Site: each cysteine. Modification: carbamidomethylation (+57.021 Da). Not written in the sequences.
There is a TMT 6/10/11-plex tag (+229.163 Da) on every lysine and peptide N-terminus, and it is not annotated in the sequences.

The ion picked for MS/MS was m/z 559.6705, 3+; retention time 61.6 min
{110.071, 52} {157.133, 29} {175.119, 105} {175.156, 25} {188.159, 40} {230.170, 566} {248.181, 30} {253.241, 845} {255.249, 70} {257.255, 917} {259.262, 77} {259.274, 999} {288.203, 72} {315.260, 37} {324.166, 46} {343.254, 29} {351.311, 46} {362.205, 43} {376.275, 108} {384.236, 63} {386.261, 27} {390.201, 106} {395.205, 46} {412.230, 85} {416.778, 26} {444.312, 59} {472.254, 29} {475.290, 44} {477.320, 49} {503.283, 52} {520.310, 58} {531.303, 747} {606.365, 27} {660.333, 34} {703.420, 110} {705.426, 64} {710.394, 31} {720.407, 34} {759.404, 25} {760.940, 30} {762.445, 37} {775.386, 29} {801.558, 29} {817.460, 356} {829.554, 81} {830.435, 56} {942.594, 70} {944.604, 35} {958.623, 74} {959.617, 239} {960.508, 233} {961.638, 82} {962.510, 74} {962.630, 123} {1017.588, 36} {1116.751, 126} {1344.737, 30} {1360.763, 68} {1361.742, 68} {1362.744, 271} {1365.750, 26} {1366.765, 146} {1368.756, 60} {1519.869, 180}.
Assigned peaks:
* 376.275 = y1
* 477.320 = y2
* 606.365 = y3
* 720.407 = y4
* 817.460 = y5
* 390.201 = b1
* 503.283 = b2
* 362.205 = a1
* 475.290 = a2
* 230.170 = intact tag
Possible sequences: {"CIKPNETK": 0.90}
Modifications: only the fixed ones
Chemical formula: C65[13C]12H132N15[15N]3O20S
Theoretical neutral mass: 1675.9900 Da
Error: -0.2 ppm
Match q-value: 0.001
Source protein: Myosin I (MGAL_10B069192, A0A8B6C3L8)
Position in protein: 597-604
Protein's organism: Mytilus galloprovincialis

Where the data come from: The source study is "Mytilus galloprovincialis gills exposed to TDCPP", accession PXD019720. The sample was taken from Mytilus galloprovincialis. Conditions of this sample: run type: fraction series; material: gills; mixed conditions: control, solvent control (acetone) and TDCPP 10 µg/L at 7 and 28 days; extract: high pH reversed-phase peptide fraction; fraction: fraction 6. Proteins were proteolysed with trypsin. The instrument used was LTQ Orbitrap Elite.